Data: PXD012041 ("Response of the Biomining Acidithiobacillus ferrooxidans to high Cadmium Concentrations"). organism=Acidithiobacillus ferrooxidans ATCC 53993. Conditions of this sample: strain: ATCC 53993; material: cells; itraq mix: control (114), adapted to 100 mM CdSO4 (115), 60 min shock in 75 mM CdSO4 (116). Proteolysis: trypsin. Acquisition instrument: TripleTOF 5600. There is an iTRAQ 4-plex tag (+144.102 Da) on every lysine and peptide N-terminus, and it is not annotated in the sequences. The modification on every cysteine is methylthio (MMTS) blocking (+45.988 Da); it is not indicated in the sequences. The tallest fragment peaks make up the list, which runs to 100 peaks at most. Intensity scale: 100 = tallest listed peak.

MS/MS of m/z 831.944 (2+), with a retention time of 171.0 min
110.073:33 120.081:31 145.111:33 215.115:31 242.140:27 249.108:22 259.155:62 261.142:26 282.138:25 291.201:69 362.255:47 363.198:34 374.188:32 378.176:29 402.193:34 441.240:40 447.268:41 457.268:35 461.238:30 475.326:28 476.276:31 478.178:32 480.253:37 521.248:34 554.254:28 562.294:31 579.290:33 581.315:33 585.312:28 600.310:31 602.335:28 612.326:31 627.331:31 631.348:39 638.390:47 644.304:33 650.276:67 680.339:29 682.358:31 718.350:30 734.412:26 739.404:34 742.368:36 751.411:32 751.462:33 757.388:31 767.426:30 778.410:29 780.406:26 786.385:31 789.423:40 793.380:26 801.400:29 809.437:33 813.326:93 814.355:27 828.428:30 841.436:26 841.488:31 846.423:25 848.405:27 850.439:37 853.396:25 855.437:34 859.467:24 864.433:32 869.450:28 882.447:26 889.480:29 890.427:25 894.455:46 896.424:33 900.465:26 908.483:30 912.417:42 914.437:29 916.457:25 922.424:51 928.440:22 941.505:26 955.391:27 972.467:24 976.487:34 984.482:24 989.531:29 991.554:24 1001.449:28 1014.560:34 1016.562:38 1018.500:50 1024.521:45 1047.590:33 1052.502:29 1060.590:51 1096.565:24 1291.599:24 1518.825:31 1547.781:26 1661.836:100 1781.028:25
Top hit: NICEYVIYLAK
Confidence: 0.90
Runners-up: nothing close
Mods: only the fixed ones
Chemical formula: C71[13C]6H123N15[15N]2O19S2
Bond coverage: 6 of 10
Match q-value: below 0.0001
Measured neutral mass: 1661.873 Da
Order not shown by the fragments: I2-E4, Y8-L9, A10-K11
Peak annotations:
mz,ion
145.11,intact tag
259.16,b1
362.26,y2
638.39,y4
650.28,b4
813.33,b5
912.42,b6